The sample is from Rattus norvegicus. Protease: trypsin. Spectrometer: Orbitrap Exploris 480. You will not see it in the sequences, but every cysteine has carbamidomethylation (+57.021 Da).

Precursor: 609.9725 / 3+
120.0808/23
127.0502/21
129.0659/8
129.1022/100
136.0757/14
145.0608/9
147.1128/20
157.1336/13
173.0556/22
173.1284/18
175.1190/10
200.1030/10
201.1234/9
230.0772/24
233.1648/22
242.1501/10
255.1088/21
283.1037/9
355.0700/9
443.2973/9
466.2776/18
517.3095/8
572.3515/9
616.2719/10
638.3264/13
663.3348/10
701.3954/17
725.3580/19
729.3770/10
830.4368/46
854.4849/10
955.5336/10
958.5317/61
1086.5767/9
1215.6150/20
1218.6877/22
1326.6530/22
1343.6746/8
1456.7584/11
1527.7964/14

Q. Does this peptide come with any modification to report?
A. No modification to report.

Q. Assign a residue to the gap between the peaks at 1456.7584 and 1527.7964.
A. It works out to 71.0380, which fits alanine (A) (residue mass 71.0371).

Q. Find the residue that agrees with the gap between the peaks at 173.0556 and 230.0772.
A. Observed difference: 57.0216. Matching residue: glycine (G). Residue mass: 57.0215.

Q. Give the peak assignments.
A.
y1 +K: 147.1128
y4 +NQK: 517.3095
y7 +SHI: 854.4849
y8 +T: 955.5336
y9 +M: 1086.5767
y10 +E: 1215.6150
y11 +Q: 1343.6746
y12 +L: 1456.7584
y13 +A: 1527.7964
b2 +GD: 173.0556
b3 +G: 230.0772
y1-H2O: 129.1022
y11-NH3: 1326.6530
y11-H2O^2: 663.3348
b4-H2O: 283.1037
a2: 145.0608
internal-GAA: 200.1030

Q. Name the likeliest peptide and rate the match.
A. GDGAALQEMTSHINQKK [0.99]
Probable co-eluting peptide: SLYHDITGDTSGDYRK/3 at m/z 609.96, with b2 201.1234, y3 466.2776, b5 616.2719, y5 638.3264, y6 725.3580